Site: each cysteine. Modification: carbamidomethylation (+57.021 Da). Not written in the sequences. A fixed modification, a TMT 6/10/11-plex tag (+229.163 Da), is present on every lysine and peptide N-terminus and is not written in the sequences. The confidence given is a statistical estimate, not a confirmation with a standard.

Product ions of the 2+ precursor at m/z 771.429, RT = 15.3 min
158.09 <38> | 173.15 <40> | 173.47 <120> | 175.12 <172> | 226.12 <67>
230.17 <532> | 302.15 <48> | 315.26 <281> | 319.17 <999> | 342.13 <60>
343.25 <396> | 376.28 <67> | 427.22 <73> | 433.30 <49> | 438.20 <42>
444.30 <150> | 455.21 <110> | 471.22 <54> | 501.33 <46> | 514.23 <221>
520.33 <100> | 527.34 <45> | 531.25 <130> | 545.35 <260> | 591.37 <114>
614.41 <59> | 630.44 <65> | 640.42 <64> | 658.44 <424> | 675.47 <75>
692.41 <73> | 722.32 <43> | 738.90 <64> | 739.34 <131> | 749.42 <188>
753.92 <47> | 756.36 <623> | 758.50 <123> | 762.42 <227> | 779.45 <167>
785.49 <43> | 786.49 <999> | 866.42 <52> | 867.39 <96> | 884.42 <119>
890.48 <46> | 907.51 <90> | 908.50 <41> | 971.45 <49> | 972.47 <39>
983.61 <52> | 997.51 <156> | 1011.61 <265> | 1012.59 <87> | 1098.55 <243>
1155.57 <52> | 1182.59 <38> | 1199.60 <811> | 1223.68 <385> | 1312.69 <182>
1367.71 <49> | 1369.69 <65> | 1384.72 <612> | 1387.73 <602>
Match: ITTLQPQPDGSR
Probability correct: 99%
Competing matches: none close
Formula: C63[13C]4H113N18[15N]O22 | Calculated monoisotopic mass: 1540.8412 Da | Share of listed intensity explained: 70% | Backbone bonds with an ion: 8 of 11 | From protein: Uncharacterized protein (CHLRE_17g718650v5, A0A2K3CQ53) | Residues: 301-312 | Taxon: Chlamydomonas reinhardtii | Neutral mass: 1540.843 Da
Assignments: y3 (319.17) | b5 (786.49) | y11 (1199.60) | y7 (756.36) | tag ion (230.17) | b4 (658.44) | b1 (343.25) | b9 (1223.68) | a1 (315.26) | b7 (1011.61) | b3 (545.35) | y10 (1098.55) | parent-H2O 2+ (762.42) | y5-NH3 (514.23) | y1 (175.12) | y9 (997.51) | b2 (444.30) | y7-NH3 (739.34) | y5 (531.25) | a5 (758.50) | y8 (884.42) | y8-NH3 (867.39) | int(QP) (226.12) | a4 (630.44) | b4-H2O (640.42) | a7 (983.61) | y8-H2O (866.42) | y3-NH3 (302.15) | b3-H2O (527.34) | int(PQPD) (438.20) | y1-NH3 (158.09)

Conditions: The biological source of the sample is Chlamydomonas reinhardtii. Sample conditions: material: extracellular vesicles from culture medium. The protease here was trypsin. The mass spectrometer used was Orbitrap Fusion, with HCD as the fragmentation method.